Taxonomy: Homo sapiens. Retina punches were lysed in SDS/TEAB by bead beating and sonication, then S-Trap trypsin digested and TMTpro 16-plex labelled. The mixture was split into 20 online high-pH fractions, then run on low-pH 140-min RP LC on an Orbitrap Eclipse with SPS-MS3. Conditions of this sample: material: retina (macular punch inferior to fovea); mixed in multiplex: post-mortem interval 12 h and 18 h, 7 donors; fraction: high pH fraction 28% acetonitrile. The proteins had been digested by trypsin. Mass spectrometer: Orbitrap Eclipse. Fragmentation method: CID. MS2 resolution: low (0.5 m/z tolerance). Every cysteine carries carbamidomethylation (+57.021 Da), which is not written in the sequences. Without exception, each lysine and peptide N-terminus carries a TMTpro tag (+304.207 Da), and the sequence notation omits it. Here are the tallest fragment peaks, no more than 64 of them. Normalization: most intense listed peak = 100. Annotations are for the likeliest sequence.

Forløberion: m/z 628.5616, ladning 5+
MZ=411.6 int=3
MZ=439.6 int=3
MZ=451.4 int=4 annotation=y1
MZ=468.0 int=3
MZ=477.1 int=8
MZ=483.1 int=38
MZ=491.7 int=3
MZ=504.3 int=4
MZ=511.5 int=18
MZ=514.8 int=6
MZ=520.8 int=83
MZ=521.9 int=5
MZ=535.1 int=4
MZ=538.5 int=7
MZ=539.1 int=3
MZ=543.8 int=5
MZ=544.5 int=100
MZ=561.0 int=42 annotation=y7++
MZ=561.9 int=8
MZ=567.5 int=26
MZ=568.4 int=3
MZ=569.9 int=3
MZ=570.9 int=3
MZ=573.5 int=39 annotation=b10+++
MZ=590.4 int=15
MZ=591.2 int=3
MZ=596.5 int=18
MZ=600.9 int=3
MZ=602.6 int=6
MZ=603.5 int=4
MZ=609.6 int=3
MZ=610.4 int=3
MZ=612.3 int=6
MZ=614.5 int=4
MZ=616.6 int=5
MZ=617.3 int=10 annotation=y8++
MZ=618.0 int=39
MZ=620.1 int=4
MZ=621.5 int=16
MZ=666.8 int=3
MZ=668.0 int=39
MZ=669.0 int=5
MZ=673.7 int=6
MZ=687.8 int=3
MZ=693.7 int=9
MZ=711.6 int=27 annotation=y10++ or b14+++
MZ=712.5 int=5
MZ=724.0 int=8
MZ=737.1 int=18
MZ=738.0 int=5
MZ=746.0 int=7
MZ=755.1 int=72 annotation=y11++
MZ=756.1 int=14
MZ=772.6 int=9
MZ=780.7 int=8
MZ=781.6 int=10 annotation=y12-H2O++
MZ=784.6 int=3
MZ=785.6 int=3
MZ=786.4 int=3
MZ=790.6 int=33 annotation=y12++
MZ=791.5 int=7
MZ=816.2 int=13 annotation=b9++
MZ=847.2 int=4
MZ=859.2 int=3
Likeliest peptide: LKHEDTNLASSTIIRPGMDK
Confidence: high, 99%
Theoretical neutral mass: 3137.7689 Da
Precursor mass error: +0.9 ppm
Matched intensity: 29%
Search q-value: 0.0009
Source protein: Arrestin-C (ARR3, P36575)
Organism: Homo sapiens
Precursor neutral mass: 3137.772 Da